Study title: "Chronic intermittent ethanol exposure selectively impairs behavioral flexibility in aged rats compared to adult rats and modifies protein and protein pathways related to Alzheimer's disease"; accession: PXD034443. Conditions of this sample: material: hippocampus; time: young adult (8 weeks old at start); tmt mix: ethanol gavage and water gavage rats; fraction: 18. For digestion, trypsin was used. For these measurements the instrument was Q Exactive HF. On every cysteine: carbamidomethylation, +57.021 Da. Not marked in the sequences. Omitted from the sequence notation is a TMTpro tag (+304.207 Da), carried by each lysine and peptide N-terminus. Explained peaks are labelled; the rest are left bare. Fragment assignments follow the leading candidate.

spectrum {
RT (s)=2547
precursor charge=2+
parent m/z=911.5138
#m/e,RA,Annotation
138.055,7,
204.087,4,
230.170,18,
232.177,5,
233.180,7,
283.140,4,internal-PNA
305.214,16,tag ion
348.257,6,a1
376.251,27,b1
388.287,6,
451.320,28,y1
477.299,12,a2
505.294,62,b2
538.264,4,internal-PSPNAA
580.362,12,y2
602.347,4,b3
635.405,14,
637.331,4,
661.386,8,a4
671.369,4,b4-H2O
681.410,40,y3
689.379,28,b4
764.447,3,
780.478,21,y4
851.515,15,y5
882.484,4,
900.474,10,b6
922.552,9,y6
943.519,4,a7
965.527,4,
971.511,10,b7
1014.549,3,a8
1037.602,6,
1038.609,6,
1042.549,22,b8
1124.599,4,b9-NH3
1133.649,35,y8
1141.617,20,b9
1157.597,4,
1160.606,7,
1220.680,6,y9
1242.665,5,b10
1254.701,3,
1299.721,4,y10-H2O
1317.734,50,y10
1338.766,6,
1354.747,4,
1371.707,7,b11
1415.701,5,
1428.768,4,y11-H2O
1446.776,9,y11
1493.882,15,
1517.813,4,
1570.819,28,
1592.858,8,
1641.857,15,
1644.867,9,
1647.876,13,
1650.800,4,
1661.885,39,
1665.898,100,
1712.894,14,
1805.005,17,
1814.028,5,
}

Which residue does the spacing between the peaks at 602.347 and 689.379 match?
Observed 87.032, residue mass 87.032, matched to serine (S).

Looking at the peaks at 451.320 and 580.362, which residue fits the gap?
The separation is 129.042, consistent with glutamate (E) at residue mass 129.043.

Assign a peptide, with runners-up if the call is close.
AEPSPNAAVTEK [secure, 99%]

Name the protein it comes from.
Membrane-bound glycerophospholipid O-acyltransferase 2 (Mboat2, Q3T1J2), residues 224 to 235.

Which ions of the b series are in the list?
b1, b2, b3, b4, b6, b7, b8, b9, b10 and b11.

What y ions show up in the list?
y1, y2, y3, y4, y5, y6, y8, y9, y10 and y11.

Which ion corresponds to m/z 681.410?
That's y3 at m/z 681.410, in other words the last 3 residues (TEK), charge 1+.